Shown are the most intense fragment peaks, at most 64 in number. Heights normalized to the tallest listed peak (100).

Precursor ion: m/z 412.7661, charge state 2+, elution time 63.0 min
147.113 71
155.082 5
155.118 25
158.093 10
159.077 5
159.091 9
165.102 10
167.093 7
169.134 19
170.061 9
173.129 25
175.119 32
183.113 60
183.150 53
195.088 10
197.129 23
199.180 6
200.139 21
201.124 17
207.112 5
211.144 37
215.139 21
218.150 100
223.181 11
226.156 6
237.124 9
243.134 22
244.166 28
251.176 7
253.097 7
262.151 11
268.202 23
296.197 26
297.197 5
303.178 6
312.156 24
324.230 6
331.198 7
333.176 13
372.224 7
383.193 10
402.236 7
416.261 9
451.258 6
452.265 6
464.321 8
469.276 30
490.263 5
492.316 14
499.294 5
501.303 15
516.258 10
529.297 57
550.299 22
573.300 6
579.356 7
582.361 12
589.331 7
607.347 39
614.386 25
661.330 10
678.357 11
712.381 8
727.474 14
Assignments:
- 147.113: y1+
- 244.166: y2+
- 331.198: y3+
- 402.236: y4+
- 501.303: y5+
- 614.386: y6+
- 727.474: y7+
- 211.144: b2+
- 324.230: b3+
- 226.156: y2-H2O+
- 183.150: a2+
Proposed peptide: PLIVASPK (0.99)
PTMs: none
Elemental formula: C39H69N9O10
Bonds covered: 7 of 7
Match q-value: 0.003
Protein match: 2-oxoadipate dehydrogenase complex component E1 (Dhtkd1, Q4KLP0)

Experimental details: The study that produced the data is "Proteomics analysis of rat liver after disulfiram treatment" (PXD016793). The sample material stems from Rattus norvegicus. The protease used was trypsin. Setup: Q Exactive, HCD.